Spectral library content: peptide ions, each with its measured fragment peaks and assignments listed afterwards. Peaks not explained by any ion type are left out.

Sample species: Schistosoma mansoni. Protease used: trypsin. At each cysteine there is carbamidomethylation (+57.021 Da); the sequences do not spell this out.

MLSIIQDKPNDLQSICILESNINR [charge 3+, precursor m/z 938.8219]
201.123 7 internal LS
217.137 30 a2
242.150 7 internal IQ
245.132 18 b2
246.126 6 internal IC-CO
272.135 2 y2-NH3
274.122 6 internal IC
289.162 7 y2
296.197 3 internal LSI-H2O
314.153 21 b3-H2O
314.207 5 internal LSI
327.130 5 internal PND
332.164 13 b3
357.177 3 internal IQD
372.189 2 internal QDK
402.247 2 y3
417.252 3 a4
427.237 15 b4-H2O
440.216 3 internal PNDL
445.248 7 b4
516.288 10 y4
558.333 5 b5
568.271 3 internal PNDLQ
603.322 34 y5
732.362 42 y6
801.415 2 b7
845.447 72 y7
929.516 3 b8
958.533 41 y8
1101.530 3 y9-NH3
1118.562 100 y9
1231.645 21 y10
1255.647 3 b11
1318.678 42 y11
1320.668 3 b23++
1368.717 6 b12
1429.701 2 y12-NH3
1446.726 9 y12
1559.815 6 y13
1885.931 22 y16
Confidence in the match: near certain, 99%

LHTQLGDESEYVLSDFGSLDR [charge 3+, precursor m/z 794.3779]
173.128 2 internal LS-CO
175.119 25 y1
199.071 7 internal ES-H2O
201.123 10 internal LS
217.082 4 internal ES
229.118 6 internal LD
235.144 5 internal YV-CO
245.077 4 internal DE
251.150 8 b2
258.145 2 internal GSL
263.139 2 internal YV
286.140 4 internal LGD
290.146 2 y2
298.141 2 internal LSD-H2O
316.150 2 internal LSD
352.200 2 b3
392.181 5 internal EYV
480.255 4 b4
490.262 6 y4
547.284 25 y5
593.342 14 b5
650.363 3 b6
694.352 64 y6
765.388 10 b7
809.379 32 y7
878.398 5 y8-H2O
894.434 15 b8
896.411 100 y8
963.448 8 b9-H2O
981.455 3 b9
991.478 8 y9-H2O
1009.494 87 y9
1082.507 5 a10
1092.497 21 b10-H2O
1108.562 17 y10
1110.504 53 b10
1245.573 2 a11
1255.556 2 b11-H2O
1271.631 3 y11
1273.568 43 b11
1372.634 16 b12
Confidence in the match: near certain, 99%

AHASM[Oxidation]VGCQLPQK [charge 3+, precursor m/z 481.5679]
101.072 13 imm. Q
104.053 12 imm. M
110.072 3 imm. H
129.102 30 y1-H2O
130.086 13 y1-NH3
133.043 16 imm. C(cam)
147.113 12 y1
198.124 5 internal PQ-CO
209.104 18 b2
218.060 5 internal GC
226.119 36 internal PQ
257.161 3 y2-H2O
258.145 9 y2-NH3
275.172 6 y2
280.141 9 b3
289.098 11 internal CQ
346.119 6 internal GCQ
349.163 12 b4-H2O
367.173 16 b4
372.224 100 y3
450.211 5 b5-CH4SO
485.310 16 y4
496.199 17 b5-H2O
514.208 55 b5
596.343 8 y5-NH3
613.280 7 b6
613.371 6 y5
670.298 16 b7
773.396 23 y6
830.333 3 b8
830.418 18 y7
Confidence in the match: near certain, 99%

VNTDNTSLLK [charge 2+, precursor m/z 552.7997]
84.081 47 imm. K-NH3
86.097 100 imm. L/I
87.056 12 imm. N
88.040 6 imm. D
129.102 52 y1-H2O
130.087 27 y1-NH3
147.113 27 y1
197.092 8 b2-NH3
214.119 19 b2
260.197 13 y2
373.282 8 y3
460.314 8 y4
675.403 16 y6
790.432 27 y7
891.477 52 y8
1005.528 13 y9
Confidence in the match: near certain, 99%